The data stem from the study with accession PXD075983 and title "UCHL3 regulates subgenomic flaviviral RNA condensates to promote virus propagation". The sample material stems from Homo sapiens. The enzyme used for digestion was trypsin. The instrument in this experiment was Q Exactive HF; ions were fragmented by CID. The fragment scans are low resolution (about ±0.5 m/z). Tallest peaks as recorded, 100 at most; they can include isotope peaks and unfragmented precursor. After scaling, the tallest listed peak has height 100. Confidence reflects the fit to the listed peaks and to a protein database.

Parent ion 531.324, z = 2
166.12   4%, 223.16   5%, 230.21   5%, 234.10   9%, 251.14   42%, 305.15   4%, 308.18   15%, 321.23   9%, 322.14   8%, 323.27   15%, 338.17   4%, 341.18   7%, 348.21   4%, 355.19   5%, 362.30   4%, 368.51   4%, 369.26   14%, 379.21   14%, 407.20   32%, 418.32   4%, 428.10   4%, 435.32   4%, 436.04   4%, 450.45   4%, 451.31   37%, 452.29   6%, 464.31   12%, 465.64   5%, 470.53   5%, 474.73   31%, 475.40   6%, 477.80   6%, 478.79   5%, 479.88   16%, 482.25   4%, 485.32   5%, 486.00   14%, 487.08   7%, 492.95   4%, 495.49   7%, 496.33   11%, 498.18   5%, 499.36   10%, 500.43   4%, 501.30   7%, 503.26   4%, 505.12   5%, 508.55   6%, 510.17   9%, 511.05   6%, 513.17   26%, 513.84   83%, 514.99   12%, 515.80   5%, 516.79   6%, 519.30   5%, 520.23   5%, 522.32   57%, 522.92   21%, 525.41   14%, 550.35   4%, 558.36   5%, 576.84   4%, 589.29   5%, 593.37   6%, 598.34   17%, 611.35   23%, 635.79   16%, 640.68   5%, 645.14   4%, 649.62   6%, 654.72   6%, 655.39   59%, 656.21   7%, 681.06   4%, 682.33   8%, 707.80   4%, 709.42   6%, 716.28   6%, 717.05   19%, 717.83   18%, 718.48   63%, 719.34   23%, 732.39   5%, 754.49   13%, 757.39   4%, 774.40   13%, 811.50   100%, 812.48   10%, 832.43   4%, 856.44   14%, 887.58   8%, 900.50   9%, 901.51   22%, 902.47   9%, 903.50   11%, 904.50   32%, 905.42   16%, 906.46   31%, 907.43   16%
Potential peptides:
1. IHGVGFK[TMTpro], probability 0.99
Modified residues: a TMTpro tag on K7
Chemical formula: C44[13C]7H81N11[15N]2O11
Calculated monoisotopic mass: 1060.6354 Da
Explained intensity: 37%
Backbone bonds with an ion: 6 of 6
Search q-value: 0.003
Precursor neutral mass: 1060.633 Da
Interpreted peaks:
223.16: a2
251.14: b2
308.18: b3
379.21: a4
407.20: b4
451.31: y1
452.29: y1 isotope
464.31: b5
474.73: y6^2+
522.32: parent-H2O^2+
593.37: b6-H2O
598.34: y2
611.35: b6
655.39: y3
656.21: y3 isotope
754.49: y4
811.50: y5
812.48: y5 isotope